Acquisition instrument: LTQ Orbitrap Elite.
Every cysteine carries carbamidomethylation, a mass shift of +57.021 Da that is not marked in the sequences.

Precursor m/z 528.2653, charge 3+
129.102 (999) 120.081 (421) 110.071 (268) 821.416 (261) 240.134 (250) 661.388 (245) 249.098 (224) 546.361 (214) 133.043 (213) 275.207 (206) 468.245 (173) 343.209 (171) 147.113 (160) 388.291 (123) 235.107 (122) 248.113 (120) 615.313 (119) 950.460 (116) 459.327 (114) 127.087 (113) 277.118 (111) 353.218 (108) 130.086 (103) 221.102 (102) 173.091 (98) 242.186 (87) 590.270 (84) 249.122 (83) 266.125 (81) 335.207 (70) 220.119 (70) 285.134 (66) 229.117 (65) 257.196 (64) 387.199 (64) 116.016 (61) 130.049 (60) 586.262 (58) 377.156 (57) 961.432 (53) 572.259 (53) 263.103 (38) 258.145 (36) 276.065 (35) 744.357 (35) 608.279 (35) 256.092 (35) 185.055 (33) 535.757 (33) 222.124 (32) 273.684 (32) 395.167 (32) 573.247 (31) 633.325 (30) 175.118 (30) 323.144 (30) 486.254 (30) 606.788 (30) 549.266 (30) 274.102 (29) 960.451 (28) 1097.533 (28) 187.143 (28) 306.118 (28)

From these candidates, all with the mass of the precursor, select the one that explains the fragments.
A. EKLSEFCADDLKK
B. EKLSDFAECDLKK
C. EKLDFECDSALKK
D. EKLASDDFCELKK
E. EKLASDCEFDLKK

C
Matching the b and y ions to the spectrum gives 5 for A, 5 for B, 14 for C, 5 for D and 5 for E.

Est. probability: 0.99
Assignments: 120.081 F immonium, 129.102 y1-H2O, 130.086 y1-NH3, 133.043 C(cam) immonium, 147.113 y1, 229.117 internal LD, 235.107 internal DF-CO, 240.134 b2-H2O, 242.186 internal KL, 249.122 internal FE-CO, 256.092 internal DSA-H2O, 257.196 y2-H2O, 258.145 b2, 263.103 internal DF, 273.684 y5++, 274.102 internal DSA, 275.207 y2, 276.065 internal CD, 277.118 internal FE, 353.218 b3-H2O, 388.291 y3, 459.327 y4, 468.245 b4-H2O, 486.254 b4, 546.361 y5, 549.266 y9++, 615.313 b5-H2O, 633.325 b5, 661.388 y6, 744.357 b6-H2O, 821.416 y7, 950.460 y8, 1097.533 y9